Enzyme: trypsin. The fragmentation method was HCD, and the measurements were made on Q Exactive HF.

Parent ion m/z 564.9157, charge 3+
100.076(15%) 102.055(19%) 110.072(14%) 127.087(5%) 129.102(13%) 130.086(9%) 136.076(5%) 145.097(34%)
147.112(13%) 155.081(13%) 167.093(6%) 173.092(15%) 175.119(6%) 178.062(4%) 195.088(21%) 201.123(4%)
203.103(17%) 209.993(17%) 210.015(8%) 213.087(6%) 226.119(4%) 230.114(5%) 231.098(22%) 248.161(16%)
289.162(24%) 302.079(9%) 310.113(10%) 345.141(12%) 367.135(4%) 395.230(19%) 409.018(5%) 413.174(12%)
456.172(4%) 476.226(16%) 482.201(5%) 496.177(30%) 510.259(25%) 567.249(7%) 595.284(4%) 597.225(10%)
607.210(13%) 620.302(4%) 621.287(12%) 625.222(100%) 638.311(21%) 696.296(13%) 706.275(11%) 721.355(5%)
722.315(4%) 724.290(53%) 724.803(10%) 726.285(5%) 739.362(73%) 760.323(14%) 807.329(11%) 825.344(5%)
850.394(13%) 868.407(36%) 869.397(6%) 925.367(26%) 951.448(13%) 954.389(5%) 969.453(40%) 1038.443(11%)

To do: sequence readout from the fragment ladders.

Neutral mass 1691.725 Da (precursor m/z 564.9157, 3+).

y ladder, starting at 19.018 for water plus a proton, read from the C-terminus:
y1 147.112: +128.094 = K
y2 248.161: +101.049 = T
y3 395.230: +147.069 = F
y4 510.259: +115.029 = D
y5 638.311: +128.052 = Q
y6 739.362: +101.051 = T
y7 868.407: +129.045 = E
y8 969.453: +101.046 = T
MH+ exceeds the last y ion by 723.28, corresponding to an unresolved gap

b ladder, starting at 1.007 for a proton, read from the N-terminus:
b2 195.088: +194.081 = maybe G + H; order not shown
b3 310.113: +115.025 = D
b4 367.135: +57.022 = G
b5 496.177: +129.042 = E
b6 625.222: +129.045 = E
b7 724.290: +99.068 = V
b8 825.344: +101.054 = T
b9 954.389: +129.045 = E

What the steps support is <194.081>DGEEVTETQDFTK; they leave the rest open.

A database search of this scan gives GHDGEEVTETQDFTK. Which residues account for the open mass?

- GH: calculated 194.080, observed 194.081
The whole peptide comes to 1691.727 Da, against 1691.725 measured.

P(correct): 99%
Labelled peaks: {"y1 +K": 147.112, "y2 +T": 248.161, "y3 +F": 395.230, "y4 +D": 510.259, "y5 +Q": 638.311, "y6 +T": 739.362, "y7 +E": 868.407, "y8 +T": 969.453, "b2 +GH": 195.088, "b3 +D": 310.113, "b4 +G": 367.135, "b5 +E": 496.177, "b6 +E": 625.222, "b7 +V": 724.290, "b8 +T": 825.344, "b8^2+": 413.174, "b9 +E": 954.389, "y1-H2O": 129.102, "y1-NH3": 130.086, "y5-H2O": 620.302, "y5-NH3": 621.287, "y6-H2O": 721.355, "y7-H2O": 850.394, "y8-H2O": 951.448, "y8-H2O^2+": 476.226, "b6-H2O": 607.210, "b7-H2O": 706.275, "b8-H2O": 807.329, "a2": 167.093, "a6": 597.225, "a7": 696.296, "VT internal": 201.123, "TE-CO internal": 203.103, "TE-H2O internal": 213.087, "TQ internal": 230.114, "TE internal": 231.098, "TQD internal": 345.141, "imm E": 102.055, "imm H": 110.072}